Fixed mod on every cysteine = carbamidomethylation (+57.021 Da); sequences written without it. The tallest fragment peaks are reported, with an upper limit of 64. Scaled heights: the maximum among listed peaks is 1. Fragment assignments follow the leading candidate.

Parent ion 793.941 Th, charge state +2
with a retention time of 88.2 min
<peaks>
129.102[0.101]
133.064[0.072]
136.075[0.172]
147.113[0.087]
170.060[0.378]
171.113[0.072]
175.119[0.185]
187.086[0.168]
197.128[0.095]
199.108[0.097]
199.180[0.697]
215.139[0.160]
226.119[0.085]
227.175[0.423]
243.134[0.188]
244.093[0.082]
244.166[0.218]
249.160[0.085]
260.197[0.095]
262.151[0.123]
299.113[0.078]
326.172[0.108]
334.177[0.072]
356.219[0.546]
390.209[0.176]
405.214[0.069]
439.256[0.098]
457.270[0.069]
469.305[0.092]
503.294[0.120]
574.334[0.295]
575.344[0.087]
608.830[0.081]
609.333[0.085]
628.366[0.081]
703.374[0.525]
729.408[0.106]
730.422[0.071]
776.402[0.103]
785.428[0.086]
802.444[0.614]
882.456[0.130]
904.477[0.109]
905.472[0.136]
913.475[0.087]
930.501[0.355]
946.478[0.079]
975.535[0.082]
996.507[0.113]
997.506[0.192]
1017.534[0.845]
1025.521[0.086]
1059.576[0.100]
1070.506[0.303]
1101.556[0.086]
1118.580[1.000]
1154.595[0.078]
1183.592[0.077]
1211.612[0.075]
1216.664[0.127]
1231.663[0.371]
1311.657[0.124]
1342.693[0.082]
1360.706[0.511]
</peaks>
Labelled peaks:
175.119 → y1
262.151 → y2
390.209 → y3
503.294 → y4
574.334 → y5
703.374 → y6
802.444 → y7
930.501 → y8
1017.534 → y9
1118.580 → y10
1231.663 → y11
1360.706 → y12
227.175 → b2
356.219 → b3
469.305 → b4
913.475 → y8-17
1101.556 → y10-17
1342.693 → y12-18
199.180 → a2
197.128 → internal LT-18
215.139 → internal LT
243.134 → internal IE
Best candidate: IIELTSQVEALQSR
Confidence: 99%
Mods: none
Bond coverage: 12 of 13
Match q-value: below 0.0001
Stretches of unproven order: none
Probable second peptide in the scan: YLGAIGMAAVEAHER, charge 2, m/z 794.40; its peaks: b3 334.177, b4 405.214, y10 1070.506, y11 1183.592

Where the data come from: Taxon: Mycobacterium tuberculosis H37Rv. Protease for the digest: trypsin. MS/MS acquired on Orbitrap Eclipse.